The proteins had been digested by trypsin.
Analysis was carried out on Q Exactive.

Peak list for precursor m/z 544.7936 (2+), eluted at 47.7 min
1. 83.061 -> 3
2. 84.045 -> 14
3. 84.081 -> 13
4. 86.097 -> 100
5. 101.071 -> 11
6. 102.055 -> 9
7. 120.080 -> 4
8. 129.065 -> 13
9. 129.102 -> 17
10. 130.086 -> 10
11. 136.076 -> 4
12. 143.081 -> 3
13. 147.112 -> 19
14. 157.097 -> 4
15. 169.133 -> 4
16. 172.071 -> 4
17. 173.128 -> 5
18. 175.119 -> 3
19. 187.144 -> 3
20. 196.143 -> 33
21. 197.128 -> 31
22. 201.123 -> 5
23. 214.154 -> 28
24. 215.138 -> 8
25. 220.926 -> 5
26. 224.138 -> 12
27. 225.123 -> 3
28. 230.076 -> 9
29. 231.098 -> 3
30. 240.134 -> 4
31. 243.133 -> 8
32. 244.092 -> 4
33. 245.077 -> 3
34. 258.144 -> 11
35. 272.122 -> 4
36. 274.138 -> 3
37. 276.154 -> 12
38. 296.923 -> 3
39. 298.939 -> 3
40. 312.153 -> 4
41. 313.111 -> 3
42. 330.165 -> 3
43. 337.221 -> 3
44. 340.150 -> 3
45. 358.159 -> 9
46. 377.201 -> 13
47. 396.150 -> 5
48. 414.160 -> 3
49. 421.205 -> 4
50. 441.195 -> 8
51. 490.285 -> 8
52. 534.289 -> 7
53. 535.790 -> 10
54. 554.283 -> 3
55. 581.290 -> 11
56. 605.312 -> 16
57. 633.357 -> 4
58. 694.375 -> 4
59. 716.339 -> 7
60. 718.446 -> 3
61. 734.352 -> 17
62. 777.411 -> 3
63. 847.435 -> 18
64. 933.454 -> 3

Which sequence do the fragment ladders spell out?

Given a precursor m/z of 544.7936 and a charge of 2+, the neutral mass equals 1087.573 Da.

y ions: C-terminus first, starting mass water plus a proton (19.018):
y1 147.112: +128.094 = K
y2 276.154: +129.042 = E
y3 377.201: +101.047 = T
y4 490.285: +113.084 = L/I
y5 605.312: +115.027 = D
y6 734.352: +129.040 = E
y7 847.435: +113.083 = L/I
From the last y ion to the intact peptide (MH+): 241.14 = tentatively L/I + Q, order unknown

What the steps support is [241.14]LEDLTEK; they leave the rest open. Each L may be isoleucine.

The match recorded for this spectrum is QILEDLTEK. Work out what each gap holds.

QI weighs 241.143, for the gap of 241.14.
Peptide mass: 1087.576 Da (calculated).

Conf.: near certain, 99%
Fragment annotation: 86.097 is imm L/I, 197.128 is int(LT-H2O), 214.154 is a(2), 147.112 is y(1), 847.435 is y(7), 129.102 is y(1)-H2O, 734.352 is y(6), 605.312 is y(5), 84.045 is imm E-H2O, 84.081 is imm K-NH3, 377.201 is y(3), 276.154 is y(2), 224.138 is b(2)-H2O, 101.071 is a(1), 581.290 is b(5)-H2O, 258.144 is y(2)-H2O, 535.790 is precursor-H2O++, 130.086 is y(1)-NH3, 358.159 is int(LED), 102.055 is imm E, 243.133 is int(LE), 490.285 is y(4), 215.138 is int(LT), 716.339 is y(6)-H2O, 694.375 is b(6)-H2O, 312.153 is int(DLT-H2O), 225.123 is b(2)-NH3, 231.098 is int(TE), 187.144 is int(LT-CO), 340.150 is int(LED-H2O), 337.221 is b(3)-H2O, 245.077 is int(ED), 330.165 is int(DLT)